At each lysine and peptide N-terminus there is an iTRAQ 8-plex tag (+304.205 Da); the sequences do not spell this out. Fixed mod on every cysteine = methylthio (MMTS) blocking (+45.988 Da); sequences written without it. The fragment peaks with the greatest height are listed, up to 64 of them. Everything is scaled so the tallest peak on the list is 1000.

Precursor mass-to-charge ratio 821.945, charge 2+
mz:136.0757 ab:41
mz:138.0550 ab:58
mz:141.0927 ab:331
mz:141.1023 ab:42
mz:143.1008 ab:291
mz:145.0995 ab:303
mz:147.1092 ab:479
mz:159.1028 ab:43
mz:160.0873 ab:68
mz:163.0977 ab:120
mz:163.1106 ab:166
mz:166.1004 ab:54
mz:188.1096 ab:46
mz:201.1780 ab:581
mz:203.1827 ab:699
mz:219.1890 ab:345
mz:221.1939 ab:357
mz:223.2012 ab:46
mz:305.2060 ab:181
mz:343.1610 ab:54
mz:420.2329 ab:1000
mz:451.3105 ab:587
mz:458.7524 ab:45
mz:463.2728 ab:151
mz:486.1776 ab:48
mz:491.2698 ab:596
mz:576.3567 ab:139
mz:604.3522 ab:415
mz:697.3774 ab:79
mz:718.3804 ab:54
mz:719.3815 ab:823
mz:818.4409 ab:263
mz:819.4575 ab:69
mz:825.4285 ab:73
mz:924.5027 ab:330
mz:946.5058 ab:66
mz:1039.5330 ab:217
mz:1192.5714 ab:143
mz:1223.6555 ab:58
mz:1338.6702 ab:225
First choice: DALN[Deamidated]VQMDK [0.99]
PTMs: deamidation on N4; Formula: C56[13C]14H119N17[15N]2O23S; Share of listed intensity explained: 51%
Ion assignments:
mz:136.0757 ab:41 unassigned
mz:138.0550 ab:58 unassigned
mz:141.0927 ab:331 unassigned
mz:141.1023 ab:42 unassigned
mz:143.1008 ab:291 unassigned
mz:145.0995 ab:303 unassigned
mz:147.1092 ab:479 unassigned
mz:159.1028 ab:43 unassigned
mz:160.0873 ab:68 unassigned
mz:163.0977 ab:120 unassigned
mz:163.1106 ab:166 unassigned
mz:166.1004 ab:54 unassigned
mz:188.1096 ab:46 unassigned
mz:201.1780 ab:581 unassigned
mz:203.1827 ab:699 unassigned
mz:219.1890 ab:345 unassigned
mz:221.1939 ab:357 unassigned
mz:223.2012 ab:46 unassigned
mz:305.2060 ab:181 unassigned
mz:343.1610 ab:54 unassigned
mz:420.2329 ab:1000 b1
mz:451.3105 ab:587 y1
mz:458.7524 ab:45 unassigned
mz:463.2728 ab:151 a2
mz:486.1776 ab:48 unassigned
mz:491.2698 ab:596 b2
mz:576.3567 ab:139 a3
mz:604.3522 ab:415 b3
mz:697.3774 ab:79 y3
mz:718.3804 ab:54 unassigned
mz:719.3815 ab:823 b4
mz:818.4409 ab:263 b5
mz:819.4575 ab:69 unassigned
mz:825.4285 ab:73 y4
mz:924.5027 ab:330 y5
mz:946.5058 ab:66 b6
mz:1039.5330 ab:217 y6
mz:1192.5714 ab:143 b8
mz:1223.6555 ab:58 y8
mz:1338.6702 ab:225 unassigned

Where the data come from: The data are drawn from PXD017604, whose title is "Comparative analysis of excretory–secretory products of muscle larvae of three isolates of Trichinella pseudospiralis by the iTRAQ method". Organism: Trichinella pseudospiralis. Protein digestion was performed with trypsin. Mass spectrometer used: Q Exactive.